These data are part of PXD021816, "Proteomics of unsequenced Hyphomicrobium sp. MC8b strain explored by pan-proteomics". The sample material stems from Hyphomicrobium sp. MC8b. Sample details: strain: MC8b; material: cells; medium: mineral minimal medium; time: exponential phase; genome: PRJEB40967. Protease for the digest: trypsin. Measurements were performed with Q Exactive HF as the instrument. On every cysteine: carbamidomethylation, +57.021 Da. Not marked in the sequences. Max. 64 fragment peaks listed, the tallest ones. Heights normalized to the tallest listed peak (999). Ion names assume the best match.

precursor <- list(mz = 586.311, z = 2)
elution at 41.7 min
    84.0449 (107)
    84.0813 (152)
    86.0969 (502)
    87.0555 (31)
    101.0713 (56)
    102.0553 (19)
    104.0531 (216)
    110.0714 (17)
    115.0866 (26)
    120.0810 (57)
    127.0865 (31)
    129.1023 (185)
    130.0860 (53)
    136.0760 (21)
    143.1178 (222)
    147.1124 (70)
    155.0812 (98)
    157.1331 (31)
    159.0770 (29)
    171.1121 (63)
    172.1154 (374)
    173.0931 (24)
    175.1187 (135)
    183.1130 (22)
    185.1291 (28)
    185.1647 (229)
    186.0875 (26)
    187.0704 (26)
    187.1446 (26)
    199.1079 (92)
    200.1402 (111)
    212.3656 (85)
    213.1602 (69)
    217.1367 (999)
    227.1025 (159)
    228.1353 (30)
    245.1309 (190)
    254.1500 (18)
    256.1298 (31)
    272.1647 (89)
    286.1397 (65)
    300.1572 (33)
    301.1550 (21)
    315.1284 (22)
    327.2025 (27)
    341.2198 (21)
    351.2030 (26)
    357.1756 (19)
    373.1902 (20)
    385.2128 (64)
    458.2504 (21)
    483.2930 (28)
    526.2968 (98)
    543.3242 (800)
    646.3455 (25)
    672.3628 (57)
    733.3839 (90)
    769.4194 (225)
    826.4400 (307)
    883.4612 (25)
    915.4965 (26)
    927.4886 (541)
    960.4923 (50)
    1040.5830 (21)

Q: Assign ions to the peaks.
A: y1 +R at 175.1187; y5 at 543.3242; y5++ at 272.1647; y6 +E at 672.3628; y7 +P at 769.4194; y7++ at 385.2128; y8 +G at 826.4400; y9 +T at 927.4886; b2 +MI at 245.1309; y5-NH3 at 526.2968; a2 at 217.1367; int(GP-CO) at 127.0865; int(GL-CO) at 143.1178; int(GP) at 155.0812; int(TG) at 159.0770; int(GL) at 171.1121; int(PE-CO) at 199.1079; int(PE) at 227.1025; int(TGP) at 256.1298; immonium E-H2O at 84.0449; immonium L/I at 86.0969; immonium E at 102.0553; immonium M at 104.0531

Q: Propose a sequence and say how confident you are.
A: MITGPEPGLTR
Match probability: 99%

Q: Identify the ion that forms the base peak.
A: m/z 217.1367: a2, the first 2 residues (MI), charge 1+, minus CO.

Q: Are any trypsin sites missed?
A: None were missed.

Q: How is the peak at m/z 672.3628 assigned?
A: Identity of m/z 672.3628: y6 - the last 6 residues (EPGLTR), charge 1+.